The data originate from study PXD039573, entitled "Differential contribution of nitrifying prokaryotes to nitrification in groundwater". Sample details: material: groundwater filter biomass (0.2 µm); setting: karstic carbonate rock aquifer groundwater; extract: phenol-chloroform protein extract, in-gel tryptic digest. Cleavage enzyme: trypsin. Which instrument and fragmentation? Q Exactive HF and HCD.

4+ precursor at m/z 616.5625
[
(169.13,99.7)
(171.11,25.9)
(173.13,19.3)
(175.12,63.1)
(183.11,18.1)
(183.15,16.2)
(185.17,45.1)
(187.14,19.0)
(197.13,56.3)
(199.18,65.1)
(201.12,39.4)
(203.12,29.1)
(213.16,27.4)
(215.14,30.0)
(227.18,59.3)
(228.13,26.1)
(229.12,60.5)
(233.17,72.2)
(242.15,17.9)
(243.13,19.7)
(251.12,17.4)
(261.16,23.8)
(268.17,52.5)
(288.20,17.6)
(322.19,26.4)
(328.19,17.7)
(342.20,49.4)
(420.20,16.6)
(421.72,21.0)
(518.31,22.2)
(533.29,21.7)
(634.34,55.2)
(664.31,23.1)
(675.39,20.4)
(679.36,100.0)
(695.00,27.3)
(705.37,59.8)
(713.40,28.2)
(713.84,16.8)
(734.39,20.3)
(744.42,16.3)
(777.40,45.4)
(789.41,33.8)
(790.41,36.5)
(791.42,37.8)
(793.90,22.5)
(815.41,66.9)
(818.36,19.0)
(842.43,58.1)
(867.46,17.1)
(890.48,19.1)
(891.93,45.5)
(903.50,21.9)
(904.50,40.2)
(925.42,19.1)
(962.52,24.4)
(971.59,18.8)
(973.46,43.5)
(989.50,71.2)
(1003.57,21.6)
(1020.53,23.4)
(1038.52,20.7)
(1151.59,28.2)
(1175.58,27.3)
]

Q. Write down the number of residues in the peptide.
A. 21 residues in total.

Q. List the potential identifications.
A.
  PVAIHYGEGINHWFHATLMNR	confident

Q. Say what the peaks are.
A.
169.13 → a2
175.12 → y1
197.13 → b2
268.17 → b3
322.19 → internal AIH
420.20 → y3
421.72 → y7^2+
518.31 → b5
533.29 → y4
634.34 → y5
695.00 → y17^3+
705.37 → y6
713.84 → y11^2+
842.43 → y7
891.93 → y15^2+
973.46 → y16^2+
989.50 → y8
1151.59 → b11
1175.58 → y9

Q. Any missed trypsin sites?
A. No site was missed.

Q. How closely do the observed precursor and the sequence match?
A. The deviation from the calculated m/z of 616.5589 is +5.8 ppm.